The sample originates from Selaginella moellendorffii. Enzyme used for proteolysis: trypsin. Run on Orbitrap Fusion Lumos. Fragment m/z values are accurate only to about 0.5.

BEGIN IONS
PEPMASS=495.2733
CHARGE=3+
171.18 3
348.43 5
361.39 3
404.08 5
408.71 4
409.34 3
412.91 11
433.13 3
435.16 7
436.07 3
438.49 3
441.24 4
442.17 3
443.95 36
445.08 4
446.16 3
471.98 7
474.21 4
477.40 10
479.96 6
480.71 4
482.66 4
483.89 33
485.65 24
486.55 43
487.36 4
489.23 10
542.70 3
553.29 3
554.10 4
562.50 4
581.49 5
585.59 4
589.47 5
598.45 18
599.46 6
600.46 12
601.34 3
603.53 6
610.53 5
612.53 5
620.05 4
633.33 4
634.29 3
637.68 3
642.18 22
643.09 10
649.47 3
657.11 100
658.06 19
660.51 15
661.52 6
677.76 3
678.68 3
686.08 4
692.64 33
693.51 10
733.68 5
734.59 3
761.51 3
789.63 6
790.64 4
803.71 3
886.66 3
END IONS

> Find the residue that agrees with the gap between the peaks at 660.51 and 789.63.
It works out to 129.12, which fits glutamate (E) (residue mass 129.04).

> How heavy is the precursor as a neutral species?
Computed: 1482.798 Da. Method: (m/z − 1.00728) × 3.

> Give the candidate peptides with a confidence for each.
KKLDLPEGNQWR (prob. 99%)

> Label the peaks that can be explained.
348.43: b6(2+); 361.39: y2; 412.91: b7(2+); 443.95: y7(2+); 485.65: b4; 562.50: b10(2+); 598.45: b5; 599.46: b5+i; 603.53: y4; 660.51: y5; 661.52: y5+i; 789.63: y6; 790.64: y6+i; 886.66: y7

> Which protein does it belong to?
AAA+ ATPase domain-containing protein (SELMODRAFT_139726, D8QR57), residues 38 to 49.

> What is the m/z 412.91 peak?
The ion observed at m/z 412.91 is b7(2+). It represents the first 7 residues (KKLDLPE), charge 2+.

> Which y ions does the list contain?
y2, y4, y5, y6 and y7.

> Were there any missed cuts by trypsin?
The chain stayed uncut after K1 and K2, which makes 2.